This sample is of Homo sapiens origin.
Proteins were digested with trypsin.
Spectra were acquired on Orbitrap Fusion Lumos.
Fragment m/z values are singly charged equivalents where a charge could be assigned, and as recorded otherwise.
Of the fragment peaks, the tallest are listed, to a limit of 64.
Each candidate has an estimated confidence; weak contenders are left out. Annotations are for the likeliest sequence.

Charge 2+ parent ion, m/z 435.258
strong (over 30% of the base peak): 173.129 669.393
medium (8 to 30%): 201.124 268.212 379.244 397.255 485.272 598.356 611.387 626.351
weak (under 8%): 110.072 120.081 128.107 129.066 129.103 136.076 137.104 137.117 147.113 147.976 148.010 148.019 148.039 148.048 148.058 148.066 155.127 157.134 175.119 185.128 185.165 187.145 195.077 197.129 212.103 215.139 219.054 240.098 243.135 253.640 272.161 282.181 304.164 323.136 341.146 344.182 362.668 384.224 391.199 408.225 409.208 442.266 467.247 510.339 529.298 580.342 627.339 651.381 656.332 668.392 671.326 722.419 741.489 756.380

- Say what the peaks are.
  a2 = 173.129, y1 = 185.128, int(LT-CO) = 187.145, int(LT-H2O) = 197.129, b2 = 201.124, int(LT) = 215.139, b3 = 272.161, y3 = 384.224, y4 = 485.272, y5-H2O = 580.342, y5 = 598.356, y6-H2O = 651.381, y6 = 669.393

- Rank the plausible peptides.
  SIALTQAR(+10.01), 99%

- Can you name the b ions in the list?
  b2 and b3.

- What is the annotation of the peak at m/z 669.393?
  The annotation at m/z 669.393 is y6, which stands for the last 6 residues (ALTQAR), charge 1+.

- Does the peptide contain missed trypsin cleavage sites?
  Zero.

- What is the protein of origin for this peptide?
  Serine palmitoyltransferase 1 (SPTLC1, O15269), residues 423 to 430.